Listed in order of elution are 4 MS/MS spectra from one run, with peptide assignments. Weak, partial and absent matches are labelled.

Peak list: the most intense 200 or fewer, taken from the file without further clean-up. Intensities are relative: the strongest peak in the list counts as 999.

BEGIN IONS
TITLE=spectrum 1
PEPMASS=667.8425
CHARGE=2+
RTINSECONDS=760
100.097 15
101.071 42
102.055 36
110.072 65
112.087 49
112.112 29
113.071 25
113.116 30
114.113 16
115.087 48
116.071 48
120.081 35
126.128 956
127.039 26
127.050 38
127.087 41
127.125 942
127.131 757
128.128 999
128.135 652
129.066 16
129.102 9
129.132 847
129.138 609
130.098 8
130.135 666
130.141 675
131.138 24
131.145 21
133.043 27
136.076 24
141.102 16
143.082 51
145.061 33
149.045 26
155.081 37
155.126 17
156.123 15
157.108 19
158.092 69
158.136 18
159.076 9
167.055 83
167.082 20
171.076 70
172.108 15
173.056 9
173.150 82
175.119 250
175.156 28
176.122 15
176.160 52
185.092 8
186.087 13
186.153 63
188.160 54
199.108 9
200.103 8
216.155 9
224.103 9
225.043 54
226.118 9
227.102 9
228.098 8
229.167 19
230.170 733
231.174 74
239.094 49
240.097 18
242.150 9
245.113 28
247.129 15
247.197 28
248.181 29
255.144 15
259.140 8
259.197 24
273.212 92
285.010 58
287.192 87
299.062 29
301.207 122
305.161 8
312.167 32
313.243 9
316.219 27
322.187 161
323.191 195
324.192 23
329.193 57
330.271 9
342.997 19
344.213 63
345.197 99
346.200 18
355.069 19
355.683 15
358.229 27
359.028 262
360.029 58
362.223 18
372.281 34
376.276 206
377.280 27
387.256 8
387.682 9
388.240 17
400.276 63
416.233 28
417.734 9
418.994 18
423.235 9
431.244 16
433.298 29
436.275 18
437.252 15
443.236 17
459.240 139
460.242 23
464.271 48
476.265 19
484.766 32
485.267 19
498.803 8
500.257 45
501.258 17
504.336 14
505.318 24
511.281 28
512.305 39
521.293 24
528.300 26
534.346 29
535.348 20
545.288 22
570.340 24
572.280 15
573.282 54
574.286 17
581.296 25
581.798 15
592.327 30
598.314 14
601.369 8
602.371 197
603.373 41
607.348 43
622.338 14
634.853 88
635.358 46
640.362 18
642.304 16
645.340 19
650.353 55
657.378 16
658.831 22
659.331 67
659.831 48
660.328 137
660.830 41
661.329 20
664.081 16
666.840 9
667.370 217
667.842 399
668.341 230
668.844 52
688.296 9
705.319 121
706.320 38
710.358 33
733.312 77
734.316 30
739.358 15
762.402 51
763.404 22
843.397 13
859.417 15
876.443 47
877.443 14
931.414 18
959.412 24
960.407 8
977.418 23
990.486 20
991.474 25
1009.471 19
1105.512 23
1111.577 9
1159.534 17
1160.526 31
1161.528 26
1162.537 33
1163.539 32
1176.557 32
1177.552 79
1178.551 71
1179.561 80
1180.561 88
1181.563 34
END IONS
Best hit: [+229.1629]-N[+0.9840]NNC[+57.0215]PEK[+229.1629] 0.65; or [+229.1629]-NN[+0.9840]NC[+57.0215]PEK[+229.1629] 0.35
Same sequence; the site is what is uncertain.
Precursor neutral mass: 1333.670 Da
Peak labels for the first candidate:
376.28: y1
505.32: y2
602.37: y3
762.40: y4
876.44: y5
990.49: y6
345.20: b1
459.24: b2
573.28: b3
733.31: b4
959.41: b6
859.42: y5-NH3
431.24: a2
545.29: a3
705.32: a4
931.41: a6
658.83: prec-H2O(2+)
659.33: prec-NH3(2+)
667.84: prec(2+)
102.06: imm. E
133.04: imm. C(cam)
230.17: intact tag
126.13: reporter
127.13: reporter
127.13: reporter
128.13: reporter
128.14: reporter
129.13: reporter
129.14: reporter
130.14: reporter
130.14: reporter
131.14: reporter
131.15: reporter
231.17: intact tag M+1
346.20: b1 M+1
377.28: y1 M+1
460.24: b2 M+1
574.29: b3 M+1
603.37: y3 M+1
659.83: prec-NH3(2+) M+1
668.34: prec(2+) M+1
668.84: prec(2+) M+2
706.32: a4 M+1
734.32: b4 M+1
763.40: y4 M+1
877.44: y5 M+1
960.41: b6 M+1

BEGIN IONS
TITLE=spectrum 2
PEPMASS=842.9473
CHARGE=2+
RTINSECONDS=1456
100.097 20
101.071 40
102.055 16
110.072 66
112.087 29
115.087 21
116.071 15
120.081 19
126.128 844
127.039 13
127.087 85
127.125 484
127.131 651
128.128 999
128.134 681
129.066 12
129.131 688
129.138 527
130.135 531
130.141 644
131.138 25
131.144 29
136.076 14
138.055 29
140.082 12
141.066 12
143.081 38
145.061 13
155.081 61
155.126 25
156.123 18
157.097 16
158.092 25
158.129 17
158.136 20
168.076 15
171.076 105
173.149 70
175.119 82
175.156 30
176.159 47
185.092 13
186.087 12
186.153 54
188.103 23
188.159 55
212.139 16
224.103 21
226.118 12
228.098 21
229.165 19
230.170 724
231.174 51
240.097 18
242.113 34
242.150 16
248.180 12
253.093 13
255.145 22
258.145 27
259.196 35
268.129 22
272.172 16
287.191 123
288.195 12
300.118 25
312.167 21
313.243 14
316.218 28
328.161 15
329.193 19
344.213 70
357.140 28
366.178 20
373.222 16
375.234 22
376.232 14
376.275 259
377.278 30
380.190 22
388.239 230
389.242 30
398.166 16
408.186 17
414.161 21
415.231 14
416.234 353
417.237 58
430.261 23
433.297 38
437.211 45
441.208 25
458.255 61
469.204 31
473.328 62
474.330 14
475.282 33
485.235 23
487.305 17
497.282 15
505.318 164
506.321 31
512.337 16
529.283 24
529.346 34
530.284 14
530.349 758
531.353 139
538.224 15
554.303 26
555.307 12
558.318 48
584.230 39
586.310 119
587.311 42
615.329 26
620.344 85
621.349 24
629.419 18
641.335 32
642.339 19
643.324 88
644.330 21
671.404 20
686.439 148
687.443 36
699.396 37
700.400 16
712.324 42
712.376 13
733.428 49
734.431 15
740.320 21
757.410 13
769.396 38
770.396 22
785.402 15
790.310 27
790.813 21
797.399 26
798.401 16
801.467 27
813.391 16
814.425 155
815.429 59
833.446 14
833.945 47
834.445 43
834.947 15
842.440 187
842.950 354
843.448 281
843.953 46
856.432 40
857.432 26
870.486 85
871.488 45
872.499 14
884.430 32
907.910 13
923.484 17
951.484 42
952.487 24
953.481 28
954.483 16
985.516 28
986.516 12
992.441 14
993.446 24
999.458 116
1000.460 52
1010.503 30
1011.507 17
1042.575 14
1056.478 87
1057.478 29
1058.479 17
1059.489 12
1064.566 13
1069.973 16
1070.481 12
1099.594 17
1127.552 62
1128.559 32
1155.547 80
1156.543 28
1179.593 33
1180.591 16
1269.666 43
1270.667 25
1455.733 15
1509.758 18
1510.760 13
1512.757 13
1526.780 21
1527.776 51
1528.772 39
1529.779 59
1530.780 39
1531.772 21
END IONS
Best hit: [+229.1629]-GEP[+15.9949]GGP[+15.9949]GADGVPGK[+229.1629] 0.75; or something unlisted 0.25
Precursor neutral mass: 1683.880 Da
Peak labels:
376.28: y1
433.30: y2
530.35: y3
629.42: y4
686.44: y5
801.47: y6
1042.58: y9
1099.59: y10
1269.67: y12
287.19: b1
416.23: b2
529.28: b3
643.32: b5
813.39: b7
884.43: b8
999.46: b9
1056.48: b10
1155.55: b11
512.34: y3-H2O
259.20: a1
388.24: a2
615.33: a5
785.40: a7
856.43: a8
1127.55: a11
833.95: prec-H2O(2+)
842.95: prec(2+)
101.07: int GA-CO
127.09: int PG-CO
129.07: int GA
143.08: int P[+15.9949]G-CO
155.08: int PG
157.10: int GV
171.08: int P[+15.9949]G
228.10: int P[+15.9949]GG
242.11: int P[+15.9949]GA
300.12: int EP[+15.9949]G
357.14: int EP[+15.9949]GG
398.17: int P[+15.9949]GGP[+15.9949]G
414.16: int P[+15.9949]GADG
469.20: int P[+15.9949]GGP[+15.9949]GA
102.06: imm. E
230.17: intact tag
126.13: reporter
127.13: reporter
127.13: reporter
128.13: reporter
128.13: reporter
129.13: reporter
129.14: reporter
130.14: reporter
130.14: reporter
131.14: reporter
131.14: reporter
231.17: intact tag M+1
288.20: b1 M+1
377.28: y1 M+1
389.24: a2 M+1
417.24: b2 M+1
530.28: b3 M+1
531.35: y3 M+1
644.33: b5 M+1
687.44: y5 M+1
834.45: prec-H2O(2+) M+1
834.95: prec-H2O(2+) M+2
843.45: prec(2+) M+1
843.95: prec(2+) M+2
857.43: a8 M+1
1000.46: b9 M+1
1057.48: b10 M+1
1058.48: b10 M+2
1059.49: b10 M+3
1128.56: a11 M+1
1156.54: b11 M+1
1270.67: y12 M+1

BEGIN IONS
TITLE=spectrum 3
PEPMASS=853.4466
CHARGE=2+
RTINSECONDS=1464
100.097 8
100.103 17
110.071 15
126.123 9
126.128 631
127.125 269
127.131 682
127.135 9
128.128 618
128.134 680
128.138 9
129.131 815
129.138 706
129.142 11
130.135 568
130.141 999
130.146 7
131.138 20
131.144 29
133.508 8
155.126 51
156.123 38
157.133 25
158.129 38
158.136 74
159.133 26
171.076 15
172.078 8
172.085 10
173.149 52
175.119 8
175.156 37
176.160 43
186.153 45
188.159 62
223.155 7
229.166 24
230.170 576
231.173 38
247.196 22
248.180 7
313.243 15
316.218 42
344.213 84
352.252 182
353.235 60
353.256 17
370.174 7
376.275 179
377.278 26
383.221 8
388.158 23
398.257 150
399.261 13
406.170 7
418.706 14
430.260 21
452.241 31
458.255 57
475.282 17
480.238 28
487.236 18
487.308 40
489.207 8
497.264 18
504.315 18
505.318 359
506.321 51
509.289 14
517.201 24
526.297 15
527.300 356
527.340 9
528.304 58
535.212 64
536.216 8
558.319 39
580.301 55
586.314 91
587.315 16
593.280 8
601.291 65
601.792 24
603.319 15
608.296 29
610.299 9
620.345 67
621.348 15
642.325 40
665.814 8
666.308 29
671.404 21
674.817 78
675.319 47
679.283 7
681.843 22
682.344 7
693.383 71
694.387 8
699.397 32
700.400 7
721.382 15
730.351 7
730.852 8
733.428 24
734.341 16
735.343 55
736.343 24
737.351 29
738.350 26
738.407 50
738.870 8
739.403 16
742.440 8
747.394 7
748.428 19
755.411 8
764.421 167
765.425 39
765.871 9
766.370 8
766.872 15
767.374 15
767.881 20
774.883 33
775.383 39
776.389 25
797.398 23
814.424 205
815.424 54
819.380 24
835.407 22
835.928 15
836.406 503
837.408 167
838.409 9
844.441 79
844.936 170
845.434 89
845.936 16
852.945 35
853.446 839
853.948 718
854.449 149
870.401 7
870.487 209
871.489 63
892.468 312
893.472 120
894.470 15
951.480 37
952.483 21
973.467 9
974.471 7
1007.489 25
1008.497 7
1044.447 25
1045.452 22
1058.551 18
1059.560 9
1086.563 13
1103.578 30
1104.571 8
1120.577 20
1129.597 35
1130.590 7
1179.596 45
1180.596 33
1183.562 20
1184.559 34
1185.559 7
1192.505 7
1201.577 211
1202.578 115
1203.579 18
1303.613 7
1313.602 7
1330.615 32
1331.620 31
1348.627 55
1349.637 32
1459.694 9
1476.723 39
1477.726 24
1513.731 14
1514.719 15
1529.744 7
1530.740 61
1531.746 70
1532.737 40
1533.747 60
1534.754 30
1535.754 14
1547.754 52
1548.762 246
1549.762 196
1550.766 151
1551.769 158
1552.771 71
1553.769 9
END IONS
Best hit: [+229.1629]-NNQIDHIDEK[+229.1629] with a sodium ion in place of a proton (+21.982 Da) (unlocalised) 0.90
Precursor neutral mass: 1704.879 Da
Peak labels:
376.28: y1
505.32: y2
620.35: y3
733.43: y4
870.49: y5
1007.49: y6
1120.58: y7
681.84: y9(2+)
344.21: b1
458.26: b2
586.31: b3
699.40: b4
836.41: b5
973.47: b6
487.24: b6(2+)
1201.58: b8
601.29: b8(2+)
1330.62: b9
665.81: b9(2+)
487.31: y2-H2O
603.32: y3-NH3
819.38: b5-NH3
1183.56: b8-H2O
1184.56: b8-NH3
1313.60: b9-NH3
316.22: a1
430.26: a2
558.32: a3
671.40: a4
844.44: prec-H2O(2+)
844.94: prec-NH3(2+)
853.45: prec(2+)
388.16: int ID[+21.9819]H
110.07: imm. H
230.17: intact tag
126.12: reporter
126.13: reporter
127.13: reporter
127.13: reporter
127.14: reporter
128.13: reporter
128.13: reporter
128.14: reporter
129.13: reporter
129.14: reporter
129.14: reporter
130.14: reporter
130.14: reporter
130.15: reporter
131.14: reporter
131.14: reporter
231.17: intact tag M+1
377.28: y1 M+1
506.32: y2 M+1
587.32: b3 M+1
601.79: b8(2+) M+1
621.35: y3 M+1
682.34: y9(2+) M+1
700.40: b4 M+1
837.41: b5 M+1
838.41: b5 M+2
845.43: prec-NH3(2+) M+1
845.94: prec-NH3(2+) M+2
853.95: prec(2+) M+1
854.45: prec(2+) M+2
871.49: y5 M+1
974.47: b6 M+1
1008.50: y6 M+1
1185.56: b8-NH3 M+1
1202.58: b8 M+1
1203.58: b8 M+2
1331.62: b9 M+1

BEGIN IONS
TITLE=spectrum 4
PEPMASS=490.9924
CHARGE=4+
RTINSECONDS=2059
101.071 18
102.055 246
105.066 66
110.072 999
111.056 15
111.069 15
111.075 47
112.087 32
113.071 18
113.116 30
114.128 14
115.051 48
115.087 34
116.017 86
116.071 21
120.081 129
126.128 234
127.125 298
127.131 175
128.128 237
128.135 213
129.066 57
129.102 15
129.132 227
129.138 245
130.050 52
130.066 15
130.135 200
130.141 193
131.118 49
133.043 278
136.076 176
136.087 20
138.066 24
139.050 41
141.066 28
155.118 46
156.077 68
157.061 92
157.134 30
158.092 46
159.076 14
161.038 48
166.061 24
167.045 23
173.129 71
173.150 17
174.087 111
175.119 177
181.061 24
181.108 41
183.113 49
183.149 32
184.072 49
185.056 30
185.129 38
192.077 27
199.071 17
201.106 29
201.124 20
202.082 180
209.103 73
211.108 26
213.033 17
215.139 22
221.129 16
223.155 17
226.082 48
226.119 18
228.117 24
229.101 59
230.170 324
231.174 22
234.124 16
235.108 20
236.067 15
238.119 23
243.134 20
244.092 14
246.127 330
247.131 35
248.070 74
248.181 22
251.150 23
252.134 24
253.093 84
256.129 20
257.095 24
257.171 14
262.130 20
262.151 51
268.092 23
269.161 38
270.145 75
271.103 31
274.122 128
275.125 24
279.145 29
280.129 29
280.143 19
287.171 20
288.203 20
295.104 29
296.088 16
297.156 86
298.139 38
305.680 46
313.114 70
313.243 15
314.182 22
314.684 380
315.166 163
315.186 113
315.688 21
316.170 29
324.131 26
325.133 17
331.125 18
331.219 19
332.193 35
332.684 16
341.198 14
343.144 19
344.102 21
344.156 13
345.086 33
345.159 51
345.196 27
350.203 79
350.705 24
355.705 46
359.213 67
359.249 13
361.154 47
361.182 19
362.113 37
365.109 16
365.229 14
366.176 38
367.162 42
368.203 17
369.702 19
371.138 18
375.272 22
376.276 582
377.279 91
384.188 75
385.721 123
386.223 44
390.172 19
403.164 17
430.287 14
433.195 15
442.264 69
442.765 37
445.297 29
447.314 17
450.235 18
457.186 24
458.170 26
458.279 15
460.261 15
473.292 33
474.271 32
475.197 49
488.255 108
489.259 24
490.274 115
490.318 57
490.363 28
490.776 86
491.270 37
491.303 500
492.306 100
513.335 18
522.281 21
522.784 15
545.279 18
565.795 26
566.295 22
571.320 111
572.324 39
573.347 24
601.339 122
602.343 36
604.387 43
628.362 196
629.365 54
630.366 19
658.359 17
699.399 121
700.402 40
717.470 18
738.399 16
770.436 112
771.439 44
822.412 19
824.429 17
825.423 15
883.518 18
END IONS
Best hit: NSLC[+57.0215]IENSC[+57.0215]IAAHDK[+229.1629] 0.99
Precursor error: +3.0 ppm; Precursor neutral mass: 1959.940 Da; Order not shown by the fragments: N1-S2, I5-N7, H13-D14
Peak labels:
376.28: y1
628.36: y3
314.68: y3(2+)
699.40: y4
350.20: y4(2+)
770.44: y5
385.72: y5(2+)
883.52: y6
442.26: y6(2+)
522.28: y7(2+)
565.80: y8(2+)
202.08: b2
315.17: b3
475.20: b4
359.25: y1-NH3
473.29: y2-H2O
305.68: y3-H2O(2+)
341.20: y4-H2O(2+)
184.07: b2-H2O
185.06: b2-NH3
297.16: b3-H2O
298.14: b3-NH3
457.19: b4-H2O
458.17: b4-NH3
174.09: a2
287.17: a3
157.13: int IA-CO
173.13: int SL-CO
181.11: int AH-CO
183.11: int SL-H2O
185.13: int IA
201.12: int SL
209.10: int AH
215.14: int IE-CO
226.08: int EN-H2O
243.13: int IE
244.09: int EN
246.13: int LC[+57.0215]-CO
248.07: int SC[+57.0215]
253.09: int HD
274.12: int LC[+57.0215]
280.14: int AAH
313.11: int ENS-H2O
324.13: int AHD
331.13: int ENS
343.14: int SLC[+57.0215]-H2O
344.10: int NSC[+57.0215]-H2O
345.16: int C[+57.0215]IA
361.15: int SLC[+57.0215]
362.11: int NSC[+57.0215]
403.16: int C[+57.0215]IE
102.06: imm. E
110.07: imm. H
133.04: imm. C(cam)
230.17: intact tag
126.13: reporter
127.13: reporter
127.13: reporter
128.13: reporter
128.14: reporter
129.13: reporter
129.14: reporter
130.14: reporter
130.14: reporter
111.08: imm. H M+1
231.17: intact tag M+1
247.13: int LC[+57.0215]-CO M+1
275.13: int LC[+57.0215] M+1
315.19: y3(2+) M+1
315.69: y3(2+) M+2
316.17: b3 M+1
350.71: y4(2+) M+1
377.28: y1 M+1
386.22: y5(2+) M+1
442.77: y6(2+) M+1
522.78: y7(2+) M+1
566.30: y8(2+) M+1
629.37: y3 M+1
630.37: y3 M+2
700.40: y4 M+1
771.44: y5 M+1

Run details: Organism(s): Homo sapiens. Sample details: run type: fraction series; material: corneal stroma tissue (surgical lenticule); clinical group: myopia; tmt channels: low myopia (3 pools) and high myopia (3 pools); fraction: fraction 2. The digest was prepared with trypsin. The mass spectrometer used was Q Exactive, with HCD as the fragmentation method.